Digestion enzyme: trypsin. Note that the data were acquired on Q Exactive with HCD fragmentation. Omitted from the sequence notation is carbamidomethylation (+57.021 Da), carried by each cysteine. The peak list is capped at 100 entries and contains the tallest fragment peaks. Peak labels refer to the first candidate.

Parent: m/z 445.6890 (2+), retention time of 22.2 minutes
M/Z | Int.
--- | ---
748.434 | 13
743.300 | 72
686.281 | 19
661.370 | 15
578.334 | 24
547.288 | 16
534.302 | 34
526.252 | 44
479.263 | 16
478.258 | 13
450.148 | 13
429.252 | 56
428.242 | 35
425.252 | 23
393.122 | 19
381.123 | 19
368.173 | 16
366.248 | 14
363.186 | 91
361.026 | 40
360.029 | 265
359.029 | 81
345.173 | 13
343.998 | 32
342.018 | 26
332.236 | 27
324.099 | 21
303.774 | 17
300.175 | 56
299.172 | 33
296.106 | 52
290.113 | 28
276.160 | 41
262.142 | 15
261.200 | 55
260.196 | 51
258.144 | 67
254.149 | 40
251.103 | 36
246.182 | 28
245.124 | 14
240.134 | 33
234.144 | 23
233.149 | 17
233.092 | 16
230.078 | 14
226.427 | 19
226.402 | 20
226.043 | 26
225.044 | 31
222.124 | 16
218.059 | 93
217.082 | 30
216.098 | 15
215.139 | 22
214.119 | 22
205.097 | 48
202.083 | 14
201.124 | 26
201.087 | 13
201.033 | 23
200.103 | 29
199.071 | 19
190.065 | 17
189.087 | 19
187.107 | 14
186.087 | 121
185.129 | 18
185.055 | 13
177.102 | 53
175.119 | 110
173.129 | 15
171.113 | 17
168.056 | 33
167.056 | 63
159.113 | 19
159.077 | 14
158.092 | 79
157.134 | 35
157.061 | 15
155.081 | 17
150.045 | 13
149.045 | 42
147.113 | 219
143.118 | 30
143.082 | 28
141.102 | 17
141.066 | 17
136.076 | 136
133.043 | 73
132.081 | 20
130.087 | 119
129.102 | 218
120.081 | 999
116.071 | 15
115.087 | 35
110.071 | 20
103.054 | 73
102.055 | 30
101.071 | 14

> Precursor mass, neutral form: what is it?
889.363 Da, which is the difference m/z − 1.00728 multiplied by 2.

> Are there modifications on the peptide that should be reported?
No modifications to list.

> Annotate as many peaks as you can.
147.113 y1, 363.186 y3, 526.252 y4, 686.281 y5, 743.300 y6, 205.097 b2, 129.102 y1-H2O, 130.087 y1-NH3, 258.144 y2-H2O, 345.173 y3-H2O, 177.102 a2, 381.123 internal GCY, 102.055 immonium E, 120.081 immonium F, 133.043 immonium C(cam), 136.076 immonium Y

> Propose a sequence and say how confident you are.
{"FGCYSEK": "99%"}